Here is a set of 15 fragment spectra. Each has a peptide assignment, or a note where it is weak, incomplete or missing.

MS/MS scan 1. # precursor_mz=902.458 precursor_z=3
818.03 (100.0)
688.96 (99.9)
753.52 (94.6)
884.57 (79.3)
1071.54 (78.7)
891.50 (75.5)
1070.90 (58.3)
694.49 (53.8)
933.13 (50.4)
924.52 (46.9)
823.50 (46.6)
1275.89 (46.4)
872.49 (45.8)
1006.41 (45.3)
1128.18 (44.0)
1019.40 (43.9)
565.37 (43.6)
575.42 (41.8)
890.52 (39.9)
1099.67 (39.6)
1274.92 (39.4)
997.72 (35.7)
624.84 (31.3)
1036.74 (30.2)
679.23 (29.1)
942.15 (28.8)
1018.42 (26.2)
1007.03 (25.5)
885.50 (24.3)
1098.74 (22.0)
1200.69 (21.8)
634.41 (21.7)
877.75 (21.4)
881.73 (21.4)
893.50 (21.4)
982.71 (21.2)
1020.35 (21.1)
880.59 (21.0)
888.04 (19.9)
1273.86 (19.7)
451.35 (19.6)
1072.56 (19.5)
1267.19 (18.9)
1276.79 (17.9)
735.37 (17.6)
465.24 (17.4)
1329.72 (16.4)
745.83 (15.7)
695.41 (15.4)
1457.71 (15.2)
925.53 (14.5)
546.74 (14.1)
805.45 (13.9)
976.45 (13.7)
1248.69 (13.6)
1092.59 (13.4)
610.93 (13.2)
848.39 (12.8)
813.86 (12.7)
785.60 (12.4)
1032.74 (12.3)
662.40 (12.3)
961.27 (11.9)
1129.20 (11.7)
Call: [TMTpro]-LSETHGYGVQEEFTEENK[TMTpro]
P(correct): 99%
Peak identities: y1 = 451.35 | b6++ = 465.24 | b7++ = 546.74 | y2 = 565.37 | b8++ = 575.42 | b9++ = 624.84 | b3 = 634.41 | b10++ = 688.96 | y3 = 694.49 | y3 M+1 = 695.41 | b4 = 735.37 | b11++ = 753.52 | y4-H2O = 805.45 | b12++ = 818.03 | y4 = 823.50 | b5 = 872.49 | b13++ = 891.50 | y5 = 924.52 | y5 M+1 = 925.53 | b14-H2O++ = 933.13 | b14++ = 942.15 | b15++ = 1006.41 | y15++ = 1036.74 | b16++ = 1070.90 | y6 = 1071.54 | y6 M+1 = 1072.56 | b7 = 1092.59 | b17++ = 1128.18 | y7 = 1200.69 | b9 = 1248.69 | y8 = 1329.72 | y9 = 1457.71

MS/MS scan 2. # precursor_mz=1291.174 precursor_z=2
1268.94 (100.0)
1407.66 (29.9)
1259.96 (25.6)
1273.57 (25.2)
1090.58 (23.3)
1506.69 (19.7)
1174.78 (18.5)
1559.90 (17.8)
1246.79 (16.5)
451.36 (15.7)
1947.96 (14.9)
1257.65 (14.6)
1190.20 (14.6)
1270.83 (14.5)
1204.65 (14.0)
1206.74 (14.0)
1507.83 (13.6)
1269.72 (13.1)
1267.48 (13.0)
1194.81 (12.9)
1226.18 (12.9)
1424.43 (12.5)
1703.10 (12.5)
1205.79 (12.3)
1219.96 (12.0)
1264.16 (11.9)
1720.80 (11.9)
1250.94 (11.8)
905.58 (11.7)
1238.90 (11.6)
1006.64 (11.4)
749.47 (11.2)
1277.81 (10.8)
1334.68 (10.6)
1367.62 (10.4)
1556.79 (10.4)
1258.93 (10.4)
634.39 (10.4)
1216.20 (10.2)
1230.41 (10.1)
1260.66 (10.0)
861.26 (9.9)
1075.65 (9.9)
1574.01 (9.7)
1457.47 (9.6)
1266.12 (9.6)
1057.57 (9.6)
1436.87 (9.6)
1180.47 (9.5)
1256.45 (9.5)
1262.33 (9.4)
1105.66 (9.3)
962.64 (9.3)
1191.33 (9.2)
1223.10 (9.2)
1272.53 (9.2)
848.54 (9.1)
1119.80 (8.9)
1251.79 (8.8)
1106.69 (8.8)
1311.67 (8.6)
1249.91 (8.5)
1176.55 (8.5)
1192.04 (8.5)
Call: [TMTpro]-TLDNLTIVTTDLEQEVEGMR
P(correct): 90%
Peak identities: b3 = 634.39 | y7 = 848.54 | y15++ = 861.26 | b6 = 962.64 | b7-H2O = 1057.57 | b7 = 1075.65 | y9 = 1090.58 | b8 = 1174.78 | y12 = 1407.66 | y13 = 1506.69 | y13 M+1 = 1507.83 | y15 = 1720.80 | y17 = 1947.96

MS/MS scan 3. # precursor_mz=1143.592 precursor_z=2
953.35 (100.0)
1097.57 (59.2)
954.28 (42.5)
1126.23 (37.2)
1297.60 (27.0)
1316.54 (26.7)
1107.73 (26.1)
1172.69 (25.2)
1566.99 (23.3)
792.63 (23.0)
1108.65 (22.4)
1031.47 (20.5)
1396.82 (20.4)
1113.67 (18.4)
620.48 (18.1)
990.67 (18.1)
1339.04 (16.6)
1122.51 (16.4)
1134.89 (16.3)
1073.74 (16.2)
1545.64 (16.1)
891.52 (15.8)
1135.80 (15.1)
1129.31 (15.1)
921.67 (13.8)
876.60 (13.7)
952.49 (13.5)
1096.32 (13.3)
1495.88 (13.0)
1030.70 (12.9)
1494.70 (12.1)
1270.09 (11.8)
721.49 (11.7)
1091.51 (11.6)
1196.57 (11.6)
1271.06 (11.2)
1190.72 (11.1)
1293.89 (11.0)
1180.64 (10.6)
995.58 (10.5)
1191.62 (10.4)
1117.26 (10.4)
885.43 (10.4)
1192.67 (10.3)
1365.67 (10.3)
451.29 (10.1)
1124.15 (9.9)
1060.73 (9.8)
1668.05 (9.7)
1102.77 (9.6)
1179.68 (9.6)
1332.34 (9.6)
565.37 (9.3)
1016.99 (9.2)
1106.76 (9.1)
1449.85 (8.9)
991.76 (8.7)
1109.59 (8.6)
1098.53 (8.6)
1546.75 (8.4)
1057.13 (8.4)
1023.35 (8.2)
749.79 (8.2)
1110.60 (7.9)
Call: [TMTpro]-SIDEMNNAWENLNK[TMTpro]
P(correct): 90%
Peak identities: y1 = 451.29 | y2 = 565.37 | b3 = 620.48 | a4 = 721.49 | y4 = 792.63 | y12++ = 891.52 | y5 = 921.67 | b7-NH3 = 1091.51 | y6 = 1107.73 | precursor-H2O++ = 1134.89 | b8 = 1179.68 | b9 = 1365.67 | b10 = 1494.70 | b10 M+1 = 1495.88

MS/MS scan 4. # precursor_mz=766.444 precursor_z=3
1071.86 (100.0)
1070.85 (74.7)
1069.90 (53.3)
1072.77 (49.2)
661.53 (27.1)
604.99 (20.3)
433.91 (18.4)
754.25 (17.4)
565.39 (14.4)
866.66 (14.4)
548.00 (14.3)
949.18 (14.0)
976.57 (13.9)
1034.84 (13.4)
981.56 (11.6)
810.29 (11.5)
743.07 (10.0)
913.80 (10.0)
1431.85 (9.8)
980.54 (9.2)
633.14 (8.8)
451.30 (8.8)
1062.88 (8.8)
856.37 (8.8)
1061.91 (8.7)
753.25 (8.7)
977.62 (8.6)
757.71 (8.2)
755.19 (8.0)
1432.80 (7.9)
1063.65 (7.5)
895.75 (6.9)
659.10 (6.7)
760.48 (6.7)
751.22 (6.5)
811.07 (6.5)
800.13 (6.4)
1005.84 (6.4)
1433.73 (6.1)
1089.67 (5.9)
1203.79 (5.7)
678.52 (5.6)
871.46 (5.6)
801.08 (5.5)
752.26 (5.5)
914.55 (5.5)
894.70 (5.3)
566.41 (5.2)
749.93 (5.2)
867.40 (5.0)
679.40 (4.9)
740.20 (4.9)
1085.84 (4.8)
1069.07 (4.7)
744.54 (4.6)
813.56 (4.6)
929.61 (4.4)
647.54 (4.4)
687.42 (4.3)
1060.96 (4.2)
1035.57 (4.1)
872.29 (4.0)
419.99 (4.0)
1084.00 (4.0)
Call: [TMTpro]-K[TMTpro]EPMNIYNLNAIIR
P(correct): 99%
Peak identities: b2++ = 433.91 | b4++ = 548.00 | b5++ = 604.99 | b6++ = 661.53 | b7++ = 743.07 | b8++ = 800.13 | y7 = 813.56 | b9++ = 856.37 | b2 = 866.66 | b10++ = 913.80 | b11++ = 949.18 | y8 = 976.57 | y8 M+1 = 977.62 | b12++ = 1005.84 | y9 = 1089.67 | y10 = 1203.79 | y12 = 1431.85 | y12 M+1 = 1432.80

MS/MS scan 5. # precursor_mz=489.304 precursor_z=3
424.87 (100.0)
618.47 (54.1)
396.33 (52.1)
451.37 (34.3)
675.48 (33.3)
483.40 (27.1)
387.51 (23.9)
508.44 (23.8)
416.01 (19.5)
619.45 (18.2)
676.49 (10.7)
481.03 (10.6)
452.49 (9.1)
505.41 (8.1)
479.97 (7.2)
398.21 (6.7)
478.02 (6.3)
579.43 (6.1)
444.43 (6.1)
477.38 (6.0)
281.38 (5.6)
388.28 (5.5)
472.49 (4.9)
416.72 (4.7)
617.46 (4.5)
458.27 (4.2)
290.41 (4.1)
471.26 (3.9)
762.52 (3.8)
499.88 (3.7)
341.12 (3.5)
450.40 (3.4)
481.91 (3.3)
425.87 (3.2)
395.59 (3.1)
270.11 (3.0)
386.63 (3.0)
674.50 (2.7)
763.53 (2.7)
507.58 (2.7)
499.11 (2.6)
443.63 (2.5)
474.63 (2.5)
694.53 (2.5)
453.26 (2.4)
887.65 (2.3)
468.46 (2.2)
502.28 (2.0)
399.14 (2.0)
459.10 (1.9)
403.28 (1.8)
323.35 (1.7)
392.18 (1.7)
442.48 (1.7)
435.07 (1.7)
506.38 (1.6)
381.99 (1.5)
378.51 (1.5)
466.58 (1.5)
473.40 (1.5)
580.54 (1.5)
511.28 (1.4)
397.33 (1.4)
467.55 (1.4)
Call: [TMTpro]-SLIGPDQK[TMTpro]
P(correct): 99%
Peak identities: y4++ = 396.33 | y5-H2O++ = 416.01 | y5++ = 424.87 | b6++ = 444.43 | y1 = 451.37 | y1 M+1 = 452.49 | a2 = 477.38 | precursor-H2O+++ = 483.40 | b2 = 505.41 | b2 M+1 = 506.38 | b7++ = 508.44 | y2 = 579.43 | y2 M+1 = 580.54 | b3 = 618.47 | b3 M+1 = 619.45 | b4 = 675.48 | y3 = 694.53 | b6 = 887.65

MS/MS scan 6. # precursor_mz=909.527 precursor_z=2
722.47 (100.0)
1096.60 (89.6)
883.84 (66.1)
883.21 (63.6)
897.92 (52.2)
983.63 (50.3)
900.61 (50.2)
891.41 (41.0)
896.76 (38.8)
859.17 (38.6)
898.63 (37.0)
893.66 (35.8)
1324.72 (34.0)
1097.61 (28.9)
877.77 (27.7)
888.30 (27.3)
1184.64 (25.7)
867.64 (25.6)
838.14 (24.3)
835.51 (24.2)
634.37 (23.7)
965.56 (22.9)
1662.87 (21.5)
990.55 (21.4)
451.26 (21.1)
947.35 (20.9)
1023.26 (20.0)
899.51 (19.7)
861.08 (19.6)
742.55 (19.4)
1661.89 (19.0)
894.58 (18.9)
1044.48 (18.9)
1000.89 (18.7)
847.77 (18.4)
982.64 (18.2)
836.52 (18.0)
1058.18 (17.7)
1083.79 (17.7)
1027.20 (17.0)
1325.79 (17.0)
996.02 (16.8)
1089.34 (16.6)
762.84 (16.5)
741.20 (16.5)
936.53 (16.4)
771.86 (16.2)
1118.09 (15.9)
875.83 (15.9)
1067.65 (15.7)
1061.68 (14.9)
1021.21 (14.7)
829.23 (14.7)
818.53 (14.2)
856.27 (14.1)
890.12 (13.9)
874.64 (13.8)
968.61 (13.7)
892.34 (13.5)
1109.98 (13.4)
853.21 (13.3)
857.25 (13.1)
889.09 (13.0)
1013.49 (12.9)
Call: [TMTpro]-LTDTTFLPSSK[TMTpro]
P(correct): 99%
Peak identities: y1 = 451.26 | b3 = 634.37 | y4 = 722.47 | y5-NH3 or b5-H2O = 818.53 | y5 = 835.51 | precursor-H2O++ = 900.61 | b6-H2O or y6-NH3 = 965.56 | y6 = 982.64 | b6 = 983.63 | b7 = 1096.60 | b7 M+1 = 1097.61 | y8 = 1184.64

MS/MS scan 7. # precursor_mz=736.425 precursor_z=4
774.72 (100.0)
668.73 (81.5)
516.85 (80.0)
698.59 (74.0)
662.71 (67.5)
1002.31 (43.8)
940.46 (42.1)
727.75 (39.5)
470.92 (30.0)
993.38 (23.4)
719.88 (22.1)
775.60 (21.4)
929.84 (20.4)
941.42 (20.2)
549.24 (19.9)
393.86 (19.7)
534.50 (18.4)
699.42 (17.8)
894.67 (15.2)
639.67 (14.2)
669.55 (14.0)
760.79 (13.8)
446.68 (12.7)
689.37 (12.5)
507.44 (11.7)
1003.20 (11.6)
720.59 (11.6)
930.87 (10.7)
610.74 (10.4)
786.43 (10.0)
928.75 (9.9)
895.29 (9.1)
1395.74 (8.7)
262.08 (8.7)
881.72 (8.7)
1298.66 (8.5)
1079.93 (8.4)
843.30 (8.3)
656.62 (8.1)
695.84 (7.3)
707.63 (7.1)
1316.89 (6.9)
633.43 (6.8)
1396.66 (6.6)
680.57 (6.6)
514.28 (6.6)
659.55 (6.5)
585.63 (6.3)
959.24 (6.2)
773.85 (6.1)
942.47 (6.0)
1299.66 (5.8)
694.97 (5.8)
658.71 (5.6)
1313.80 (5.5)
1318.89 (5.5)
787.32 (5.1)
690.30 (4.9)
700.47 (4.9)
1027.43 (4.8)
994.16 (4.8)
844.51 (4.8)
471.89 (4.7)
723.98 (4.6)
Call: [TMTpro]-K[TMTpro]K[TMTpro]PAPLPPSSSPGPPSQDSR
P(correct): 99%
Peak identities: y2 = 262.08 | y7++ = 393.86 | y9++ = 470.92 | y10++ = 514.28 | b2++ = 585.63 | b10+++ = 639.67 | b11+++ = 668.73 | y6 = 689.37 | y6 M+1 = 690.30 | y14++ = 698.59 | b13+++ = 719.88 | b6++ = 774.72 | y7 = 786.43 | y7 M+1 = 787.32 | y8 = 843.30 | b18+++ = 894.67 | y9 = 940.46 | y9 M+1 = 941.42 | b11-H2O++ = 993.38 | b11++ = 1002.31 | y10 = 1027.43 | y13 = 1298.66 | y13 M+1 = 1299.66 | y14 = 1395.74 | y14 M+1 = 1396.66

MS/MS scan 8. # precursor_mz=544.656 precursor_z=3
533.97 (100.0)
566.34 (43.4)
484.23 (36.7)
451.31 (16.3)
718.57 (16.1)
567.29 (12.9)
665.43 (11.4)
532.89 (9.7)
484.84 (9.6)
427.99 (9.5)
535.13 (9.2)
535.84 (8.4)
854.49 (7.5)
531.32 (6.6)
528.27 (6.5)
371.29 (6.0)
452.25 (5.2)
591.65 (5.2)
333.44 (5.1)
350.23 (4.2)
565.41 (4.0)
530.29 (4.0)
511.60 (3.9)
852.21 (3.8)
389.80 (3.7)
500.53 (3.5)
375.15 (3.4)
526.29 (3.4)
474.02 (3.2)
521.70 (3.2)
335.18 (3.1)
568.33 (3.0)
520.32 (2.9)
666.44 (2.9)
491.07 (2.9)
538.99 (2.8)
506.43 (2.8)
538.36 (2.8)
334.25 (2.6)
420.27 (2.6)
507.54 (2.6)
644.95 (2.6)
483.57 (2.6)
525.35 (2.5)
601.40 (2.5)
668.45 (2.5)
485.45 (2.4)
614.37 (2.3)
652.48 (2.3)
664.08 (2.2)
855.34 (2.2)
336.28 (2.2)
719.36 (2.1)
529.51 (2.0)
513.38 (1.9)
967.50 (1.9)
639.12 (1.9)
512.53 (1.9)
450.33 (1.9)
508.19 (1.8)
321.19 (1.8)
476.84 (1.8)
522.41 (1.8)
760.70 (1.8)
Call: [TMTpro]-DSYLALVDK[TMTpro]
P(correct): 99%
Peak identities: y4++ = 389.80 | b1 = 420.27 | b5++ = 427.99 | y1 = 451.31 | y1 M+1 = 452.25 | b6++ = 484.23 | b7++ = 533.97 | y2 = 566.34 | y2 M+1 = 567.29 | y3 = 665.43 | y3 M+1 = 666.44 | b5 = 854.49 | b5 M+1 = 855.34 | b6 = 967.50

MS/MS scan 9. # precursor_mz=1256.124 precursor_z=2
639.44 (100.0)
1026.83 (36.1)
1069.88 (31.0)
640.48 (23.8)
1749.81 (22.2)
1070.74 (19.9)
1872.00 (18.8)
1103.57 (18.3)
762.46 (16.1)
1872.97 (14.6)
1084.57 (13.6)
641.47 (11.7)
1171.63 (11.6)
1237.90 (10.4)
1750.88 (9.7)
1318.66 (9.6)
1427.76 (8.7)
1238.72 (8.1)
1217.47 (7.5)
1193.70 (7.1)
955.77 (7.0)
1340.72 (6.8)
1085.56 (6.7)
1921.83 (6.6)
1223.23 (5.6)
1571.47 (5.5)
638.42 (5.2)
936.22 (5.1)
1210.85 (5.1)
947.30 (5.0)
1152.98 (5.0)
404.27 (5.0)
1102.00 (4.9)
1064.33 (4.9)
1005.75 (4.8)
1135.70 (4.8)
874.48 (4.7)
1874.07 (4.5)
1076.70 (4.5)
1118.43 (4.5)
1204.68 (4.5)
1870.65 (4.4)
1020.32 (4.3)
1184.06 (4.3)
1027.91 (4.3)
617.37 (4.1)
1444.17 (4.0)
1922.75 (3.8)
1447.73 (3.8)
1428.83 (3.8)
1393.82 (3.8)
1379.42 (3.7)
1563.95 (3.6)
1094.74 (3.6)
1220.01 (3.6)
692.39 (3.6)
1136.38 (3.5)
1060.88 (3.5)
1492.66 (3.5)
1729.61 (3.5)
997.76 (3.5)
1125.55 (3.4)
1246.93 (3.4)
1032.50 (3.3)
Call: [TMTpro]-VSVGDSSQEFSPIQEAQQDR
P(correct): 99%
Peak identities: b1 = 404.27 | y5 = 617.37 | b5 = 762.46 | y7 = 874.48 | y9 = 1084.57 | y9 M+1 = 1085.56 | y10 = 1171.63 | b9 = 1193.70 | y11 = 1318.66 | b10 = 1340.72 | b11 = 1427.76 | b11 M+1 = 1428.83 | y12 = 1447.73 | y15 = 1749.81 | y15 M+1 = 1750.88 | y17 = 1921.83 | y17 M+1 = 1922.75

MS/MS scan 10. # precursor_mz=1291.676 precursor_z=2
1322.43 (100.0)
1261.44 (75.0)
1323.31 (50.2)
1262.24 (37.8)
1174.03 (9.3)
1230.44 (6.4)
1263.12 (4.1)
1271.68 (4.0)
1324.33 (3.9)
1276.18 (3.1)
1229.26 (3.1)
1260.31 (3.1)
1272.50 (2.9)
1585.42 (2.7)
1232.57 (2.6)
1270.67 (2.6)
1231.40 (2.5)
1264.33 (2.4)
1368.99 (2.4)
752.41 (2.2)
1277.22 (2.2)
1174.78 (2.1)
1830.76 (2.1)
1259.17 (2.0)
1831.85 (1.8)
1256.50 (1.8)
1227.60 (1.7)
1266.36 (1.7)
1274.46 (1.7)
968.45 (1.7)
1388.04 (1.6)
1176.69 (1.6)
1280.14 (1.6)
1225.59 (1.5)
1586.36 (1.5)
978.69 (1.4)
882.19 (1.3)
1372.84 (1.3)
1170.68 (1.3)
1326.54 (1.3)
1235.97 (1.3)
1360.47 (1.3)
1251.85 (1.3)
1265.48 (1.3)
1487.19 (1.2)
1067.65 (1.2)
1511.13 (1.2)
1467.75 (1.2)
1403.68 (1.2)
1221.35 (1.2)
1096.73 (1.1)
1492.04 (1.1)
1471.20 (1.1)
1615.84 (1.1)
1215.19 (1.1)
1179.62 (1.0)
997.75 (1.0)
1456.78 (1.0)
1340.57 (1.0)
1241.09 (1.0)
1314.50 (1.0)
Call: [TMTpro]-QAFTPSSTMMEVFLQEK[TMTpro]
P(correct): 60%
Not ruled out: [TMTpro]-FHVQNLSQVEQDGRTGHGLR, probability 15%
Peak identities (best match): b4 = 752.41 | y13 = 1830.76 | y13 M+1 = 1831.85

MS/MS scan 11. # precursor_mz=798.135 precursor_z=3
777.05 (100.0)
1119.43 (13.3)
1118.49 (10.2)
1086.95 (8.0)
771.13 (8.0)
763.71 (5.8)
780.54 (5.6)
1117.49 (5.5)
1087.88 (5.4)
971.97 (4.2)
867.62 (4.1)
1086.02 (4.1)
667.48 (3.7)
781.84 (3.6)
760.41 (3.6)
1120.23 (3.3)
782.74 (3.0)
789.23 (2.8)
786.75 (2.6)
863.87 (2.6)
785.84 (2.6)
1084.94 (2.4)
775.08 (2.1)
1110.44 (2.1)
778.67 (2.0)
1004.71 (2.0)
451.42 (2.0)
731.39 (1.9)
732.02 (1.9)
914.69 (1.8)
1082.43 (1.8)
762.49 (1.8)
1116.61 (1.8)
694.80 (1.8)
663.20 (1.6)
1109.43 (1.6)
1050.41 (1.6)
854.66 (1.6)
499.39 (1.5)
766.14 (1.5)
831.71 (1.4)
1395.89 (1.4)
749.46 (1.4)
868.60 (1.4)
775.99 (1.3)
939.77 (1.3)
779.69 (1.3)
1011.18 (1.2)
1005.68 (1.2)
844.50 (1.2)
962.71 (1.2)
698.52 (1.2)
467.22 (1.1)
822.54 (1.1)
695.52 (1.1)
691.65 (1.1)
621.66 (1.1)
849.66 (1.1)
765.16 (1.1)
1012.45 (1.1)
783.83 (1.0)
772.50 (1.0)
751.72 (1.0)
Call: [TMTpro]-M[Oxidation]IK[TMTpro]PFFHSLSEK[TMTpro]
P(correct): 90%
Peak identities: y3 = 667.48 | y4 = 780.54 | b9++ = 863.87 | y5 = 867.62 | y5 M+1 = 868.60 | b11++ = 971.97

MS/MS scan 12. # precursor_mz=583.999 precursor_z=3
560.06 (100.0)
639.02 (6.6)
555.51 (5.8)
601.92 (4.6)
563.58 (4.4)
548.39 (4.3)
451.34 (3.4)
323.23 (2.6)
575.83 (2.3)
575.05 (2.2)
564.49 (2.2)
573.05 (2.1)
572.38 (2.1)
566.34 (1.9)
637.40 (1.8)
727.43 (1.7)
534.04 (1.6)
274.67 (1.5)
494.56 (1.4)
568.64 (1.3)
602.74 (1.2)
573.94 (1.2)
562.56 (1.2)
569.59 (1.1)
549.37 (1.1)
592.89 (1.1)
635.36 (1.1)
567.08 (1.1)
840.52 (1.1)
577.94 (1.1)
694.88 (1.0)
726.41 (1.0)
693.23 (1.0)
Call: [TMTpro]-LQMYFQSPK[TMTpro]
P(correct): 90%
Peak identities: y1 = 451.34 | y2 = 548.39 | y2 M+1 = 549.37 | b7++ = 601.92

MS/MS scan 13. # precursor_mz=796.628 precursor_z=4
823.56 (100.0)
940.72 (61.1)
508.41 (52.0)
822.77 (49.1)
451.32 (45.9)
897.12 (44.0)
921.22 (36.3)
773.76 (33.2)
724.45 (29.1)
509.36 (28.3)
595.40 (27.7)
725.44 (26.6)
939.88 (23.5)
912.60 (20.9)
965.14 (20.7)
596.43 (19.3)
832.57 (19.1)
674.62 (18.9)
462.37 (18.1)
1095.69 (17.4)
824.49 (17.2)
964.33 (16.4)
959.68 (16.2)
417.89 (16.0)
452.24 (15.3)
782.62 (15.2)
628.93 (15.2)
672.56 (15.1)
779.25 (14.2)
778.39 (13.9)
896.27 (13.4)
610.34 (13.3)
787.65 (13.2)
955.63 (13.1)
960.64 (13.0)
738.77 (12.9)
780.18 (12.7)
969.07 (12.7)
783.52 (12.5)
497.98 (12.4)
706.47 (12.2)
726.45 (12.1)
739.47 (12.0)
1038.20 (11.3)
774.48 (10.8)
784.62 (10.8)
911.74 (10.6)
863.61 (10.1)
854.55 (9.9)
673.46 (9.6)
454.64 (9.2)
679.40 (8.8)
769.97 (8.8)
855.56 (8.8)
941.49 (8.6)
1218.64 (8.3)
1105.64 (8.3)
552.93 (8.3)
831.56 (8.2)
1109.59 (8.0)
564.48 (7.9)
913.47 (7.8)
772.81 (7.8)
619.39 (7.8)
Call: [TMTpro]-FLESAAADFSDEDEDDDVDGREK[TMTpro]
P(correct): 90%
Peak identities: y1 = 451.32 | y8++ = 619.39 | y12++ = 863.61 | y13++ = 921.22 | y14++ = 964.33 | y15++ = 1038.20 | y16++ = 1095.69 | b8 = 1109.59

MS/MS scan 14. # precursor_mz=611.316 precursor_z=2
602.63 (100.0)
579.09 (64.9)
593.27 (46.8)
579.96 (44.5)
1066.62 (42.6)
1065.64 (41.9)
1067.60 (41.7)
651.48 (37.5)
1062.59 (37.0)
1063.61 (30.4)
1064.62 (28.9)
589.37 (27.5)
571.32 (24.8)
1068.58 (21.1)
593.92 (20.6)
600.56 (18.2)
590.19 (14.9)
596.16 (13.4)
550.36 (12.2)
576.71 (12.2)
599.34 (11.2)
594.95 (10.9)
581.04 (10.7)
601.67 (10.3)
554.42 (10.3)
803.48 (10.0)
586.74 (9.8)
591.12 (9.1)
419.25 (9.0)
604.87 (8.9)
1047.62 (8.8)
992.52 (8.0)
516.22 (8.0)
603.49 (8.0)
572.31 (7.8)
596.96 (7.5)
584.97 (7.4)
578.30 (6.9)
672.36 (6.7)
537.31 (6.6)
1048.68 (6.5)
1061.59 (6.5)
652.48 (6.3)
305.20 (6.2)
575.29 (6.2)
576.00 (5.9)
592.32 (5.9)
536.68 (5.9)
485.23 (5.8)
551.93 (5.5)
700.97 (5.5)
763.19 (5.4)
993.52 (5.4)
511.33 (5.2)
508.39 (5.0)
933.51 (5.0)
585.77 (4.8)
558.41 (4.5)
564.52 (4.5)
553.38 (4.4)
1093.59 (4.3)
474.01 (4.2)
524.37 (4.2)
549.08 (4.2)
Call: [TMTpro]-NMTPGQNR
P(correct): 99%
Peak identities: b1 = 419.25 | b2 = 550.36 | y5 = 571.32 | y5 M+1 = 572.31 | precursor-H2O++ = 602.63 | b3 = 651.48 | b3 M+1 = 652.48 | y6 = 672.36 | y7 = 803.48 | b6 = 933.51 | b7 = 1047.62 | b7 M+1 = 1048.68

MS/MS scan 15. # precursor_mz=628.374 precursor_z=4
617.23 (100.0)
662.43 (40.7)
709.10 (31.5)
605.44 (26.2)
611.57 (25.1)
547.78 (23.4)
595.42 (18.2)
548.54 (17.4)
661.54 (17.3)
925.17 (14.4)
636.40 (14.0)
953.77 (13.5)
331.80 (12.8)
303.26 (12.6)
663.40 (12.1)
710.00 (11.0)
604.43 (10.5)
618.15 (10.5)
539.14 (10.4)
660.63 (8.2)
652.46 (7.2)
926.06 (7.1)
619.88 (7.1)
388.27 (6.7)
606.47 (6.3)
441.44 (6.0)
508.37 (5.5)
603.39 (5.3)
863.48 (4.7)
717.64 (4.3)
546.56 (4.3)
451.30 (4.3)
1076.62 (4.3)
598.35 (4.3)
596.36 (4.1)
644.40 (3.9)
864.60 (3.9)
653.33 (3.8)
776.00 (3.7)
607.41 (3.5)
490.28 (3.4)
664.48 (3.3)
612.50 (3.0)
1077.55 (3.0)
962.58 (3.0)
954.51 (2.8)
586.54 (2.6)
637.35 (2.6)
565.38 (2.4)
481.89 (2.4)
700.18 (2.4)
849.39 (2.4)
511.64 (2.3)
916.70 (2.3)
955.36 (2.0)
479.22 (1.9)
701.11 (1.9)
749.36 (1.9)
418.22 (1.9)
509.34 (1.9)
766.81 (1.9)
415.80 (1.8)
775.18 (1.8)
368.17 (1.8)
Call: [TMTpro]-LAGDNPK[TMTpro]EEEVLRK[TMTpro]
P(correct): 75%
Peak identities: y1 = 451.30 | y10+++ = 617.23 | b4 = 661.54 | b8++ = 717.64

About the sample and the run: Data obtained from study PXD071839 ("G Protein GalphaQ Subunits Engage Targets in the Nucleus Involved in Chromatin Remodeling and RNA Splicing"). Derived from Homo sapiens. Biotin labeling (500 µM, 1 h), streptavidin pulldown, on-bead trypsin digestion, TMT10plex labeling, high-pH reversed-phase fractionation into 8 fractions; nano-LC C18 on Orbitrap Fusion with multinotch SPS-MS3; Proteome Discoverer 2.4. Recorded for this sample: strain: HEK293A; material: cells; extract: streptavidin pulldown of biotinylated proteins; multiplexed conditions: Galphaq(Q209L)-TurboID, Galphaq(wild type)-TurboID, TurboID-CaaX control. Proteolytic enzyme: trypsin. Precursors were fragmented using CID; instrument: Orbitrap Fusion. Expect fragment mass errors of up to 0.5 m/z.